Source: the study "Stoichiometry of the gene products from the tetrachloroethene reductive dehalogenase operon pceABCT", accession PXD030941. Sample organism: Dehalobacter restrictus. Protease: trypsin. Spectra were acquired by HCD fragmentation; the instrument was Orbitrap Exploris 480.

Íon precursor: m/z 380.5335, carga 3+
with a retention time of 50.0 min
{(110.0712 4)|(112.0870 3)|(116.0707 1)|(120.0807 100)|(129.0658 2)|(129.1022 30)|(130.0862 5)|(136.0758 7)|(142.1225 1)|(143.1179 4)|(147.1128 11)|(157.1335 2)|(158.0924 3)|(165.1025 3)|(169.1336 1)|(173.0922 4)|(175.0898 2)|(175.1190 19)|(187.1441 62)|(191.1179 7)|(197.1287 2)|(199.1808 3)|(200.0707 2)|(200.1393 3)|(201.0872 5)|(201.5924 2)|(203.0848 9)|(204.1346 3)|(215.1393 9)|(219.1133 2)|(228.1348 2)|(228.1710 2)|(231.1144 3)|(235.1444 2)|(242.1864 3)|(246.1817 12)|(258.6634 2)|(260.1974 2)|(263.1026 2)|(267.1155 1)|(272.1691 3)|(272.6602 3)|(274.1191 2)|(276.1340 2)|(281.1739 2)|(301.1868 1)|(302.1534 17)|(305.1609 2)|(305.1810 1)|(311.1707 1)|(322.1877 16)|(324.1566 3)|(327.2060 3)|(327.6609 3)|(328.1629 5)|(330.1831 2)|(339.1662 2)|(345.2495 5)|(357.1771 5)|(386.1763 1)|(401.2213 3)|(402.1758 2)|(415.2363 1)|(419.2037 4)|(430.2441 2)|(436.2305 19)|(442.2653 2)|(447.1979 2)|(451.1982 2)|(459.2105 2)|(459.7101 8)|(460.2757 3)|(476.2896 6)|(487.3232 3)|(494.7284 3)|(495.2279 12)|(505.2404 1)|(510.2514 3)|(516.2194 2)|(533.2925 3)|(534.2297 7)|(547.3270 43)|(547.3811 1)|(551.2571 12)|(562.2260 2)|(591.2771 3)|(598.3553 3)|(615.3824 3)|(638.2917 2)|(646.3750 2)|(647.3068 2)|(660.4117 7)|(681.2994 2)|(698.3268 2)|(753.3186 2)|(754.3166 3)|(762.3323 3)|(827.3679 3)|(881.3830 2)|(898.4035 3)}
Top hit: LKAEFDNFR, 0.99
Formula: C52H78N14O15
Calculated monoisotopic mass: 1138.5771 Da
Intensity explained: 34%
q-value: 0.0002
Protein match: Protein GrpE (grpE, A0A857DHN0)
Taxon: Dehalobacter restrictus
Ion assignments:
112.0870,imm. R-NH3
120.0807,imm. F
158.0924,y1-NH3
175.1190,y1
242.1864,b2
276.1340,y4++
305.1609,y2-NH3
322.1877,y2
419.2037,y3-NH3
436.2305,y3
442.2653,b4
505.2404,y8-NH3++
534.2297,y4-NH3
551.2571,y4
681.2994,y5-NH3
698.3268,y5
827.3679,y6
881.3830,y7-NH3
898.4035,y7